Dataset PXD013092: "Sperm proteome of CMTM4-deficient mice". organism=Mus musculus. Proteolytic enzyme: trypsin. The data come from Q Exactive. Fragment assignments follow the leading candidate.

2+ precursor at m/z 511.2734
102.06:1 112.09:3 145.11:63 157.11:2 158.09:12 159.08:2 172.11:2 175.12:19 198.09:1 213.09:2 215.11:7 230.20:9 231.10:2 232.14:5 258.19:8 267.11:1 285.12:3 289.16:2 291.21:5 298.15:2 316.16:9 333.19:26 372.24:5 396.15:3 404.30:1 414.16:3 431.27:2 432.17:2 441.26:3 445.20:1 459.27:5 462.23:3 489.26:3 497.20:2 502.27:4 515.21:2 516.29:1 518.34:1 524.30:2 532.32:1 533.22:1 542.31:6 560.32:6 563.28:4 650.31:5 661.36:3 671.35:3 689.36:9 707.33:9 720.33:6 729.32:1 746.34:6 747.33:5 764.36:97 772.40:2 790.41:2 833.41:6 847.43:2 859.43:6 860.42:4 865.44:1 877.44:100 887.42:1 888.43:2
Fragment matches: y1 = 175.12, y2 = 232.14, y3 = 333.19, y4 = 462.23, y5 = 563.28, y6 = 650.31, y7 = 707.33, y8 = 764.36, b1 = 258.19, b3 = 372.24, b4 = 459.27, b5 = 560.32, b6 = 689.36, b7 = 790.41, b8 = 847.43, y1-H2O = 157.11, y1-NH3 = 158.09, y2-NH3 = 215.11, y3-NH3 = 316.16, y4-NH3 = 445.20, y8-H2O = 746.34, y8-NH3 = 747.33, b4-H2O = 441.26, b5-H2O = 542.31, b6-H2O = 671.35, b7-H2O = 772.40, a1 = 230.20, a4 = 431.27, a5 = 532.32, a6 = 661.36, parent-H2O++ = 502.27, internal-TG = 159.08, internal-TE-H2O = 213.09, internal-TE = 231.10, E immonium = 102.06, R-NH3 immonium = 112.09, cleaved tag = 145.11
First choice: [+144.1021]-IGGSTETGR
P(correct): 99%
Modifications: an iTRAQ 4-plex tag on the N-terminus | Elemental formula: C38[13C]3H72N13[15N]O16 | Matched intensity: 68% | Cleavages seen: 8 of 8 | Protein: Dolichyl-diphosphooligosaccharide--protein glycosyltransferase subunit STT3A (Stt3a, P46978) | Protein positions: 602-610 | Protein's organism: Mus musculus | Neutral mass: 1020.532 Da | Stretches of unproven order: none